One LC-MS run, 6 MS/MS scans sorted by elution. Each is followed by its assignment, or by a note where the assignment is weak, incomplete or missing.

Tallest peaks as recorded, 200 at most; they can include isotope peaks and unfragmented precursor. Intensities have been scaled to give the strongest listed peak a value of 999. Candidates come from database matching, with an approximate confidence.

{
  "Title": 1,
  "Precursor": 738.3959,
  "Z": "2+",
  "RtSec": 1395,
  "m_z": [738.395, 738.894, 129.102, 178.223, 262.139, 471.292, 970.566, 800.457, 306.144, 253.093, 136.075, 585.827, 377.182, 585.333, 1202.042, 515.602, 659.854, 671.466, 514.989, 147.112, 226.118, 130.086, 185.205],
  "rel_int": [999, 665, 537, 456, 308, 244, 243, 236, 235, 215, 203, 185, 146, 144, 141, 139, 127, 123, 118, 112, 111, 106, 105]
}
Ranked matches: {"TGFAEGISKNPNLK": "99%"}
Chemical formula: C65H106N18O21
Intensity explained: 65%
Backbone bonds with an ion: 7 of 13
Order not fixed by the main ion series: T1-F3, G6-I7, S8-K9, P11-L13
Annotation: 129.102 y1-H2O | 130.086 y1-NH3 | 147.112 y1 | 306.144 b3 | 377.182 b4 | 471.292 y4 | 585.333 y5 | 585.827 y11++ | 738.395 precursor++ | 738.894 precursor++ M+1 | 800.457 y7 | 970.566 y9

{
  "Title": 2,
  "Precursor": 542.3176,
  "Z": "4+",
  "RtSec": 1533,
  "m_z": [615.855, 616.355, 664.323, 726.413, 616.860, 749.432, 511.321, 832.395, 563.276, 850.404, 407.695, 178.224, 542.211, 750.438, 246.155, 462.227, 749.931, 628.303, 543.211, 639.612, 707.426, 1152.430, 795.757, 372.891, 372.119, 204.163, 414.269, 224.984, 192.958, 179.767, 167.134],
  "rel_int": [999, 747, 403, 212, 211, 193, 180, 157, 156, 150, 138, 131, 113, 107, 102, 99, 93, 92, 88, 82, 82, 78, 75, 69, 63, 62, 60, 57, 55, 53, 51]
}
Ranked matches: {"ITRPRPPVAQGGPLGASPPAVK": "90%"}
Chemical formula: C97H164N30O26
Intensity explained: 56%
Backbone bonds with an ion: 6 of 21
Order not fixed by the main ion series: I1-Q10, P13-L14, A16-S17, P19-K22
Annotation: 372.891 b10+++ | 414.269 y4 | 511.321 y5 | 615.855 b12++ | 616.355 b12++ M+1 | 616.860 b12++ M+2 | 726.413 y8 | 749.432 b15++ | 749.931 b15++ M+1 | 750.438 b15++ M+2
Likely also present: RFDVASSSITTTDAR [z=3] - 246.155 y2 | 462.227 y4 | 563.276 y5 | 664.323 y6 | 850.404 b8

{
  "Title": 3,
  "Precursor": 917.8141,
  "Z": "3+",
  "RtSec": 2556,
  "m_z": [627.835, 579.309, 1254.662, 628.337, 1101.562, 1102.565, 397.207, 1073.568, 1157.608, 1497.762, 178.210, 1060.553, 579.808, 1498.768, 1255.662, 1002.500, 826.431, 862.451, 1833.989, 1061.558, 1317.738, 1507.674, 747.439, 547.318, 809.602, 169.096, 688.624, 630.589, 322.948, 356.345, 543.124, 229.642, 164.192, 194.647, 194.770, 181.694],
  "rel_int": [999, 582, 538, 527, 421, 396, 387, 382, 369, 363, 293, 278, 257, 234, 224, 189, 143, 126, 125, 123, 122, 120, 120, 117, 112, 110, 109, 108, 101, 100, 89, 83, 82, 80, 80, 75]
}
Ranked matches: {"GYVRPVEGSGVPAIDPPPTDTVSITAR": "90%"}
Chemical formula: C121H195N33O40
Intensity explained: 79%
Backbone bonds with an ion: 8 of 26
Source protein: SURF1-like protein (MSMEI_4209, I7GBU5)
Organism: Mycolicibacterium smegmatis
Order not fixed by the main ion series: G1-G10, P12-D15, P18-T19, T21-V22, S23-R27
Annotation: 169.096 internal PA | 397.207 internal PAID | 547.318 y5 | 579.309 y11++ | 579.808 y11++ M+1 | 627.835 y12++ | 628.337 y12++ M+1 | 747.439 y7 | 862.451 y8 | 1002.500 b10 | 1060.553 y10 | 1061.558 y10 M+1 | 1073.568 a11 | 1101.562 b11 | 1102.565 b11 M+1 | 1157.608 y11 | 1254.662 y12 | 1255.662 y12 M+1 | 1497.762 b15 | 1498.768 b15 M+1

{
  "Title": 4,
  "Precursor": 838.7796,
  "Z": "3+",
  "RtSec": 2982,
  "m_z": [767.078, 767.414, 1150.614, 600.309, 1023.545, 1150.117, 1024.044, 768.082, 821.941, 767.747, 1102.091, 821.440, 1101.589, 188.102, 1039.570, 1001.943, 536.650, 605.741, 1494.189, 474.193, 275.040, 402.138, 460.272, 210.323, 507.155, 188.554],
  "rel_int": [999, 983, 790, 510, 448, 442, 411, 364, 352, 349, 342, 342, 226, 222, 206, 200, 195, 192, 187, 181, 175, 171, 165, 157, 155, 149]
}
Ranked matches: {"NTPGVTGFVGATSRPSPLSLDDVVK": "60%"}
Annotation: 188.102 a2 | 460.272 y4 | 767.078 y23+++ | 767.414 y23+++ M+1 | 767.747 y23+++ M+2 | 768.082 y23+++ M+3 | 821.440 y16++ | 821.941 y16++ M+1 | 1023.545 y20++ | 1024.044 y20++ M+1 | 1101.589 y22++ | 1102.091 y22++ M+1 | 1150.117 y23++ | 1150.614 y23++ M+1

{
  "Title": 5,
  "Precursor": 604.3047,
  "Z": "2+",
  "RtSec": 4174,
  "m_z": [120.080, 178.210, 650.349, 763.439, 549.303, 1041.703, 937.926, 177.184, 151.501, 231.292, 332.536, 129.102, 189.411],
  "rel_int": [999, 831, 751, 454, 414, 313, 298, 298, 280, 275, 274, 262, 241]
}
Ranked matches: {"[Gln->pyro-Glu]-QADFLTMASLK": "90%"}
Chemical formula: C54H86N12O17S
Intensity explained: 51%
Backbone bonds with an ion: 3 of 10
Source protein: Hexapeptide transferase family protein (MSMEI_1024, I7FB24)
Organism: Mycolicibacterium smegmatis
Order not fixed by the main ion series: Q1-F4, M7-K11
Annotation: 120.080 Imm-F | 129.102 y1-H2O | 549.303 y5 | 650.349 y6 | 763.439 y7

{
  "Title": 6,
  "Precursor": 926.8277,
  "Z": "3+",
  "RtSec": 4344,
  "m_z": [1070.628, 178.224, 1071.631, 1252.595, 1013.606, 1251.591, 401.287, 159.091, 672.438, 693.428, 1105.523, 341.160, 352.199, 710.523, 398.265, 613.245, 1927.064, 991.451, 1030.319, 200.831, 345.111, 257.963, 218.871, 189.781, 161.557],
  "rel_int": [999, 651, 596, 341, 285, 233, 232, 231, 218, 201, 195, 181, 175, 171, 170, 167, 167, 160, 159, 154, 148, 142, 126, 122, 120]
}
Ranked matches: {"HLTPAGPDSDLFWATVGGNGLTGIILR": "90%"}
Chemical formula: C126H196N34O37
Intensity explained: 55%
Backbone bonds with an ion: 7 of 26
Source protein: Decaprenylphosphoryl-beta-D-ribose oxidase (dprE1, A0R607)
Organism: Mycolicibacterium smegmatis
Order not fixed by the main ion series: H1-T3, P4-D10, L11-F12, W13-V16, G18-L21, T22-I24, I25-R27
Annotation: 159.091 Imm-W | 352.199 b3 | 401.287 y3 | 672.438 y6 | 991.451 b10 | 1013.606 y10 | 1070.628 y11 | 1071.631 y11 M+1 | 1251.591 b12 | 1252.595 b12 M+1

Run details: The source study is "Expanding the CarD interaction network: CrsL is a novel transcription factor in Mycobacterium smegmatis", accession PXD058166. Organism(s): Mycolicibacterium smegmatis. Anti-FLAG M2 resin immunoprecipitation from lysates, elution with 3x FLAG peptide, tryptic digestion; nanoLC on Acclaim PepMap100 50 cm column coupled to Orbitrap Fusion Lumos, label-free. Experimental condition: material: cells; genotype: wild type (untagged); time: stationary phase (24 h); medium: Middlebrook 7H9 with 0.2% glycerol and 0.05% Tween 80; extract: anti-FLAG immunoprecipitation eluate. The peptides result from digestion with trypsin. The fragmentation method was HCD, and the measurements were made on Orbitrap Fusion Lumos.